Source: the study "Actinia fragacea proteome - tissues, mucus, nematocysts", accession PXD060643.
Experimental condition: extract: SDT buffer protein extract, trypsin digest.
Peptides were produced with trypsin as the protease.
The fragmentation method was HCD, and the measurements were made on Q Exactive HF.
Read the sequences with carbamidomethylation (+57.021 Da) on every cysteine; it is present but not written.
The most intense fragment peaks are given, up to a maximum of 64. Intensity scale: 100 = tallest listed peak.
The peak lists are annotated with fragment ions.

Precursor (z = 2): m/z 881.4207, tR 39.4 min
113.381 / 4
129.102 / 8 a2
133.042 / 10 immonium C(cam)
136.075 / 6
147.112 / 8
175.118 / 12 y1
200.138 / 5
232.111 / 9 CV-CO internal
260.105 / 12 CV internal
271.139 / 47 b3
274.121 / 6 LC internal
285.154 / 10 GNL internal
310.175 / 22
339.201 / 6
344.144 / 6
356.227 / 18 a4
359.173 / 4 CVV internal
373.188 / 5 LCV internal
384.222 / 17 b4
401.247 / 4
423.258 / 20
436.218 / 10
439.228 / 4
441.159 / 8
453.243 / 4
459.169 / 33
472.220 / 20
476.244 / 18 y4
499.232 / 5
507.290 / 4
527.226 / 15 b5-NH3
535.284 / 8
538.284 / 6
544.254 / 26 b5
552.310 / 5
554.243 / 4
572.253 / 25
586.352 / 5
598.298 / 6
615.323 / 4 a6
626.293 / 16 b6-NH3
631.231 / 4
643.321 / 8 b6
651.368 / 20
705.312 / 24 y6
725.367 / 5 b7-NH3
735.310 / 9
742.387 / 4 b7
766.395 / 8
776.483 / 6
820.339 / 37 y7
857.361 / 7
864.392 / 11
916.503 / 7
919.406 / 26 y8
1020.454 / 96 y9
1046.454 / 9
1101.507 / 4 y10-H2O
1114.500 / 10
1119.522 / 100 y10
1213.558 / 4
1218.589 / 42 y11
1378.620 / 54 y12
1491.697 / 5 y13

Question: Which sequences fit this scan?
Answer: VGNLCVVTVDNDTAER
Confidence: 99%

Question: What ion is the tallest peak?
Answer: Peak m/z 1119.522 -> y10: the last 10 residues (VTVDNDTAER), charge 1+.

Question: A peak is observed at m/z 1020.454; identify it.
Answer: The annotation at m/z 1020.454 is y9, which stands for the last 9 residues (TVDNDTAER), charge 1+.

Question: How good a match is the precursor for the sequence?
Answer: Since the calculated m/z is 881.4254, the error works out to -5.4 ppm.